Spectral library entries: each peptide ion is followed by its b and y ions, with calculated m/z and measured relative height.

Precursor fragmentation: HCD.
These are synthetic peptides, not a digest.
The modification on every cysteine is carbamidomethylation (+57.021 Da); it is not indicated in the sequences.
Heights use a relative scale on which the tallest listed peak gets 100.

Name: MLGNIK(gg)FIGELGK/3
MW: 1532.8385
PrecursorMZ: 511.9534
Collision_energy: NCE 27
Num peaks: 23
147.113 4 y1
204.134 16 y2
245.132 22 b2
302.153 2 b3
308.687 4 y6^2
317.218 15 y3
382.221 2 y7^2
386.213 4 b6^2
416.196 11 b4
446.261 8 y4
459.747 2 b7^2
503.282 100 y5
529.280 16 b5
559.832 14 y9^2
616.366 40 y6
616.854 8 y10^2
645.364 43 y11^2
701.906 29 y12^2
763.435 57 y7
771.418 6 b6
918.487 8 b7
1005.573 11 y8
1118.657 2 y9

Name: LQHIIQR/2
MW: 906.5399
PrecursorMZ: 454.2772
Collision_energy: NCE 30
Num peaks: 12
175.119 12 y1
242.150 17 b2
303.178 10 y2
333.706 99 y5^2
379.209 20 b3
397.735 5 y6^2
416.262 44 y3
492.293 6 b4
529.346 53 y4
605.377 1 b5
666.405 100 y5
794.463 6 y6

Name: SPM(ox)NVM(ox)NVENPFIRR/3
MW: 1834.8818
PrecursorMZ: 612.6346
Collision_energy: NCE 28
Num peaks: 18
175.119 10 y1
185.092 20 b2
332.127 6 b3
344.716 6 y5^2
401.738 32 y6^2
446.170 10 b4
466.259 8 y7^2
515.793 6 y8^2
545.239 12 b5
572.815 30 y9^2
646.332 78 y10^2
688.425 2 y5
695.867 38 y11^2
752.888 100 y12^2
802.468 4 y6
826.406 68 y13^2
831.392 4 b14^2
874.932 4 y14^2

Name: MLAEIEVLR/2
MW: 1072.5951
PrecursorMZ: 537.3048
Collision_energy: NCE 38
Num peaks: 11
175.119 21 y1
245.132 33 b2
288.203 6 y2
316.169 12 b3
387.271 17 y3
445.212 2 b4
516.314 24 y4
629.398 38 y5
758.441 29 y6
829.478 100 y7
942.562 18 y8

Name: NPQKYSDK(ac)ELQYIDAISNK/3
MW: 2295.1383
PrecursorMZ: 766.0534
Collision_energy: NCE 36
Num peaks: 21
147.113 23 y1
212.103 10 b2
261.156 31 y2
340.162 21 b3
348.188 100 y3
461.272 28 y4
468.257 9 b4
532.309 36 y5
566.767 14 b9^2
631.320 6 b5
647.336 48 y6
718.352 5 b6
760.420 39 y7
833.379 15 b7
923.483 44 y8
1003.484 5 b8
1018.502 11 b17^2
1051.542 16 y9
1132.527 16 b9
1164.626 5 y10
1245.611 5 b10

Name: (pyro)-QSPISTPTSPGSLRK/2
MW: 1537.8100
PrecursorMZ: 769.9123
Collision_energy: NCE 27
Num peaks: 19
296.124 16 b3
303.214 2 y2
409.208 41 b4
416.298 1 y3
471.772 22 y9^2
496.240 8 b5
503.330 1 y4
522.296 9 y10^2
560.352 1 y5
565.812 15 y11^2
597.288 2 b6
657.404 24 y6
670.880 14 y13^2
744.436 8 y7
845.484 4 y8
942.537 100 y9
1043.584 14 y10
1130.616 15 y11
1243.700 2 y12

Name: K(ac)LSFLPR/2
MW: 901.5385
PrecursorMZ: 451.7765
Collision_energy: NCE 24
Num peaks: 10
175.119 2 y1
272.172 18 y2
284.197 24 b2
371.229 12 b3
385.256 17 y3
518.297 4 b4
532.324 14 y4
619.356 100 y5
631.381 3 b5
732.440 15 y6

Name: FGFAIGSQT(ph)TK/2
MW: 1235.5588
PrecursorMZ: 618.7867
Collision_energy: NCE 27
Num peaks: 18
147.113 6 y1
205.097 18 b2
352.166 42 b3
407.689 4 y7^2
423.203 41 b4
429.174 2 y3
443.208 2 y8^2
516.742 9 y9^2
536.287 10 b5
545.252 1 y10^2
557.233 2 y4
593.308 2 b6
644.265 13 y5
701.287 100 y6
814.371 55 y7
885.408 49 y8
1032.476 9 y9
1089.498 15 y10

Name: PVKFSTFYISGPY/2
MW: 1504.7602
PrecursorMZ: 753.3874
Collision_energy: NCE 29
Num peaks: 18
182.081 2 y1
197.128 4 b2
279.134 100 y2
325.223 5 b3
336.155 30 y3
423.187 15 y4
472.292 3 b4
485.755 2 b8^2
536.271 5 y5
559.324 3 b5
660.372 3 b6
699.335 3 y6
807.440 8 b7
970.503 11 b8
1083.587 12 b9
1170.619 7 b10
1227.641 9 b11
1309.646 2 y11

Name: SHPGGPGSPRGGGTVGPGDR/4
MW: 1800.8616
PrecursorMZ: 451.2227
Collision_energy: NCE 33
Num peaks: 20
175.119 23 y1
222.614 51 y4^2
225.098 100 b2
251.124 14 y5^2
290.146 3 y2
322.151 2 b3
347.167 49 y3
436.194 7 b5
444.220 51 y4
501.242 67 y5
551.263 6 b13^2
563.292 5 y12^2
590.268 3 b7
600.310 3 y6
601.787 26 b14^2
635.318 3 y14^2
679.832 1 b16^2
683.845 1 y15^2
712.355 2 y16^2
740.866 5 y17^2

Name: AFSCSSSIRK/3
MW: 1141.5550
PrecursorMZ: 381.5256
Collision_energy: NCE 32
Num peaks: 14
147.113 10 y1
219.113 10 b2
295.685 3 y5^2
303.214 8 y2
339.201 5 y6^2
416.298 6 y3
419.216 22 y7^2
462.732 21 y8^2
503.330 20 y4
536.266 3 y9^2
590.362 40 y5
677.394 100 y6
837.425 13 y7
924.457 8 y8